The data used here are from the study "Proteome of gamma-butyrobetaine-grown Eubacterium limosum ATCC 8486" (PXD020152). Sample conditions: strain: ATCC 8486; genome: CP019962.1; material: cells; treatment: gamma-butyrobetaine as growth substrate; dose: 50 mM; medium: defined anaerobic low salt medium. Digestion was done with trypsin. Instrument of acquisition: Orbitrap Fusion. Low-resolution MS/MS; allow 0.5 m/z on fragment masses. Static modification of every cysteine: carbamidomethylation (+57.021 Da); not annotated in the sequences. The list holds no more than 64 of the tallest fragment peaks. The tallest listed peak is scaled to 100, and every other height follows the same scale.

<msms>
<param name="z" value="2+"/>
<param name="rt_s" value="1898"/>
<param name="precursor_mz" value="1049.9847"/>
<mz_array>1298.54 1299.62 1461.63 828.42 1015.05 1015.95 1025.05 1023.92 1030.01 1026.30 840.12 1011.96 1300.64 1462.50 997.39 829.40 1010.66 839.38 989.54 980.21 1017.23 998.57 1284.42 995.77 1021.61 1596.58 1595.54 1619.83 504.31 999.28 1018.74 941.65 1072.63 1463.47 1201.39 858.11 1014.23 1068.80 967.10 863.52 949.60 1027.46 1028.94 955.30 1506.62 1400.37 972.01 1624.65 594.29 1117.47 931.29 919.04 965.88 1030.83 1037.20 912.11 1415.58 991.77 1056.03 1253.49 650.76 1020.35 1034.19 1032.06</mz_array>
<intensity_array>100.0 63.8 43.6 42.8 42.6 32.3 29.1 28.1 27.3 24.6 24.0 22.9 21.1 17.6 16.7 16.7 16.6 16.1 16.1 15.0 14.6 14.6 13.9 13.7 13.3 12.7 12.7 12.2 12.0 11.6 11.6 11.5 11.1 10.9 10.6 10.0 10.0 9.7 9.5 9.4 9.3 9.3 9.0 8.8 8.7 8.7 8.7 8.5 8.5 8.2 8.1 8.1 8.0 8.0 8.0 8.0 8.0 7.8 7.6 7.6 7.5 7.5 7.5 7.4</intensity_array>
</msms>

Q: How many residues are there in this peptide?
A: The peptide has 17 residues.

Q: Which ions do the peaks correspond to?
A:
- y5, 594.29
- y7, 828.42
- y8, 941.65
- y9, 1072.63
- y10, 1201.39
- y11, 1298.54
- y12, 1461.63
- y13, 1624.65
- y14++, 863.52
- b10-H2O, 1253.49
- y7 isotope, 829.40
- y11 isotope, 1299.62
- y12 isotope, 1462.50

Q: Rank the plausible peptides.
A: MIETYYPEMIPHLSSCK (confident, 99%)